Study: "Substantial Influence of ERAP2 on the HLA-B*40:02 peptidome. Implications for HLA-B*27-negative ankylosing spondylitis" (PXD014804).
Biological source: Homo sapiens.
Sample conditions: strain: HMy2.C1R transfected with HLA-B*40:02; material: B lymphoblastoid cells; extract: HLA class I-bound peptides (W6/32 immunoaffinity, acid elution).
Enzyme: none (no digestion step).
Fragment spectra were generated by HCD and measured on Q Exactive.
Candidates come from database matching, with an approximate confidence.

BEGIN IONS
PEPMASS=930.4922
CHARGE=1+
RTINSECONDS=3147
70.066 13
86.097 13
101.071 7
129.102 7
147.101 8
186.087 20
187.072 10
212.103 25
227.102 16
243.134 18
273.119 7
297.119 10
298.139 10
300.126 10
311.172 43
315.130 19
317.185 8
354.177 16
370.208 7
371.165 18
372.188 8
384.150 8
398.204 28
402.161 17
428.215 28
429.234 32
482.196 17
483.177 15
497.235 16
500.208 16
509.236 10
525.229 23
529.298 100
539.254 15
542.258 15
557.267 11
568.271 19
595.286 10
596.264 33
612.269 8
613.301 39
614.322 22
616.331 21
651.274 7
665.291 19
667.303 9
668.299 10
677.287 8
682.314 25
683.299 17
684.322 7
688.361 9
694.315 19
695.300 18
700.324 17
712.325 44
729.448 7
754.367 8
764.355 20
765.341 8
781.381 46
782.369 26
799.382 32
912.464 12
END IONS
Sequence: LEGQNASVL (prob. 0.99)
Formula: C39H67N11O15
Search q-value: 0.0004
Protein match: Kinesin-like protein KIF22 (KIF22, Q14807)
Location: 116-124
Organism: Homo sapiens
Precursor neutral mass: 929.485 Da
Order not fixed by the main ion series: L1-E2, G3-Q4
Ion assignments: Imm-L/I (86.10) | Imm-Q (101.07) | b2 (243.13) | internal NAS (273.12) | internal GQNA (371.17) | internal NASV (372.19) | b4 (428.22) | b5-NH3 (525.23) | b5 (542.26) | b6-H2O (595.29) | b6-NH3 (596.26) | b6 (613.30) | y6-NH3 (614.32) | b7-H2O (682.31) | b7-NH3 (683.30) | y7 (688.36) | b7 (700.32) | b8-H2O (781.38) | b8-NH3 (782.37) | b8 (799.38)
Looks chimeric with: GEQSPNVSL (1+, m/z 930.45): b2 (187.07) | b3 (315.13) | b4 (402.16) | y5 (529.30) | y6 (616.33) | b7 (712.33)